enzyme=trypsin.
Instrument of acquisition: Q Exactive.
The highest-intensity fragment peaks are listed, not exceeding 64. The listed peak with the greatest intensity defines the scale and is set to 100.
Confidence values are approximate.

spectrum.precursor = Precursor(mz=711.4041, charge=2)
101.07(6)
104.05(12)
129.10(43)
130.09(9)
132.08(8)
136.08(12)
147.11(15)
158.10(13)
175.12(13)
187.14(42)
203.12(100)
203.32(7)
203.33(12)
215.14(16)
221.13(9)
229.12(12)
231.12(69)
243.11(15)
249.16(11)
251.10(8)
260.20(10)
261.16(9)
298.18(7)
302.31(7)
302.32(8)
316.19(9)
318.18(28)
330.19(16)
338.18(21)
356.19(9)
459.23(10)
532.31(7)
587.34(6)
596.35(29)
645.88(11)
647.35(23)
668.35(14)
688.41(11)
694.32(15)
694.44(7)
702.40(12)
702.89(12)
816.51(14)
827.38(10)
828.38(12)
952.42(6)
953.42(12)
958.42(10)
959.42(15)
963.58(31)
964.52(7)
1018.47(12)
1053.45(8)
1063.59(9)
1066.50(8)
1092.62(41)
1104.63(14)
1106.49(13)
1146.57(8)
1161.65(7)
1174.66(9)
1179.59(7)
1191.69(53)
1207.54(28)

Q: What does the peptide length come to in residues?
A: Residues: 12.

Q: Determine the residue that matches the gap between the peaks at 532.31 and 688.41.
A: It works out to 156.10, which fits arginine (R) (residue mass 156.10).

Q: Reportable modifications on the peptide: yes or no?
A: None to report.

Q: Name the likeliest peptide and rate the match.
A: MVVEFKRTLGNK (confidence 99%)

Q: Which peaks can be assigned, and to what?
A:
104.05 → imm. M
129.10 → y1-H2O
130.09 → y1-NH3
147.11 → y1
187.14 → internal TL-CO
203.12 → a2
215.14 → internal TL
229.12 → internal VE
231.12 → b2
261.16 → y2
318.18 → y3
330.19 → b3
459.23 → b4
532.31 → y5
587.34 → y10-H2O^2
596.35 → y10^2
645.88 → y11^2
688.41 → y6
702.40 → prec-H2O^2
702.89 → prec-NH3^2
816.51 → y7
963.58 → y8
1092.62 → y9
1104.63 → b9
1161.65 → b10
1174.66 → y10-NH3
1191.69 → y10